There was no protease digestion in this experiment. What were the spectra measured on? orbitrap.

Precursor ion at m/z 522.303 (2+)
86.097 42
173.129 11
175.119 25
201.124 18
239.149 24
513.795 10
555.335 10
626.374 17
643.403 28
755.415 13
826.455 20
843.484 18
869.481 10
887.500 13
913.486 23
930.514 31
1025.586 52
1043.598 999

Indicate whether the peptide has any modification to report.
Negative.

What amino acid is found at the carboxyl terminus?
Arginine [R].

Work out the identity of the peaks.
y1 +R (175.119) | y5 (643.403) | y7 +AE (843.484) | y8 +S (930.514) | b2 +LS (201.124) | b8 (869.481) | y4-NH3 (555.335) | y5-NH3 (626.374) | y6-NH3 (755.415) | y7-NH3 (826.455) | y8-NH3 (913.486) | a2 (173.129) | precursor-NH3²⁺ (513.795) | precursor (1043.598) | immonium L/I (86.097)

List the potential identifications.
1) LSAEAIRQR, very strong, 99%

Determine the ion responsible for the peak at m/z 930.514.
The ion y8 accounts for m/z 930.514: the last 8 residues (SAEAIRQR), charge 1+.